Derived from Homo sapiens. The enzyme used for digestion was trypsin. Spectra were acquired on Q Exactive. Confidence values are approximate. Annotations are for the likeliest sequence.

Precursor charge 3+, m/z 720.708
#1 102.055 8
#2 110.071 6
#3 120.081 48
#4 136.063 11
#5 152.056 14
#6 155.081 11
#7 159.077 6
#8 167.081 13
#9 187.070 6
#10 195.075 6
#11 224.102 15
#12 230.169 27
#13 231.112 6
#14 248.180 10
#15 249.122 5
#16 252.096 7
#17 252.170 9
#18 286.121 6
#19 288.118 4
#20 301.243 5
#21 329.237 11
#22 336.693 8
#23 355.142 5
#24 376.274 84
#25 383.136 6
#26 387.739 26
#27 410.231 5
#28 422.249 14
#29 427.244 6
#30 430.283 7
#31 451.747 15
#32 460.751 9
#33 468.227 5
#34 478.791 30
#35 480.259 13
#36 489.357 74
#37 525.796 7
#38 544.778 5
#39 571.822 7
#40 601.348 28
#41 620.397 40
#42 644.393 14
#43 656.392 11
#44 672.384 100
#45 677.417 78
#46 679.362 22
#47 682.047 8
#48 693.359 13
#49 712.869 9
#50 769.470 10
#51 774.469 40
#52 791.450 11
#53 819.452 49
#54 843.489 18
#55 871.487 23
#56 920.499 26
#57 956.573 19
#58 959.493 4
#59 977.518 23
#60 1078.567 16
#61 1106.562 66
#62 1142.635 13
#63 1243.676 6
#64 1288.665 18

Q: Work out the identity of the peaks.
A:
672.384  b5
376.274  y1
677.417  y4
489.357  y2
1106.562  b9
819.452  b6
120.081  immonium F
774.469  y5
620.397  y3
478.791  y7-H3PO4++
601.348  b4
230.169  cleaved tag
387.739  y5++
920.499  b7
977.518  b8
956.573  y7-H3PO4
1288.665  b11-H3PO4
843.489  y6-H3PO4
1078.567  a9
422.249  y6-H3PO4++
644.393  a5
1142.635  y9-H3PO4
155.081  int. PG
329.237  b1
102.055  immonium E
571.822  y9-H3PO4++
430.283  b2
1243.676  y10-H3PO4
159.077  int. TG
286.121  int. PGM
231.112  int. FT-H2O
187.070  int. GE
249.122  int. FT
301.243  a1
288.118  int. TGE

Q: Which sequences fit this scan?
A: [+229.1629]-VTNGAFTGEIS[+79.9663]PGMIK[+229.1629]
Assignment confidence: 99%
Next best: -

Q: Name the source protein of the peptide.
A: Triosephosphate isomerase (TPI1, P60174), residues 70 to 85.

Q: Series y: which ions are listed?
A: y1, y2, y3, y4 and y5.